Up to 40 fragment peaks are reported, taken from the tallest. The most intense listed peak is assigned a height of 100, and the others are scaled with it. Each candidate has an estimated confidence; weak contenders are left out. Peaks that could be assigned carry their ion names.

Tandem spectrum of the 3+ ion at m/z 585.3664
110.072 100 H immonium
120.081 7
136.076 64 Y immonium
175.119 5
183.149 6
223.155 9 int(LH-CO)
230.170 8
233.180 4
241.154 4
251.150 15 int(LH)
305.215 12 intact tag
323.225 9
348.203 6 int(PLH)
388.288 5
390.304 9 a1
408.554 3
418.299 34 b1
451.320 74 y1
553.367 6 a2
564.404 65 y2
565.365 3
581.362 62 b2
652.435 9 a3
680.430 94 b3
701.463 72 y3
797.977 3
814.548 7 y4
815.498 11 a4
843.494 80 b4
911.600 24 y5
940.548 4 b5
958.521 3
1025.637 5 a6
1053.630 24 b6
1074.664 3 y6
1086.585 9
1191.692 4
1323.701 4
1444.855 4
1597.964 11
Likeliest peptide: (+304.21)-LYVYPLHLK(+304.21), probability 99%
Mods: a TMTpro tag on the N-terminus and a TMTpro tag on K9; Formula: C74[13C]14H138N14[15N]4O18; Monoisotopic mass: 1753.0788 Da; Precursor error: -0.8 ppm; Matched intensity: 90%; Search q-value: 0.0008; Protein match: Dedicator of cytokinesis protein 11 (DOCK11, A0A9F5JG83); Organism: Python bivittatus; Stretches of unproven order: none

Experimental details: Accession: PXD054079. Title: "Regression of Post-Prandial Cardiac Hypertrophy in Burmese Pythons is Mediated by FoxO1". Taxonomy: Python bivittatus. The sample: material: heart ventricle tissue; mixed: pooled feeding timepoints (TMT multiplex). The digesting enzyme was trypsin. What were the spectra measured on? Q Exactive HF-X. Note that fragments of known charge are reported as if singly charged.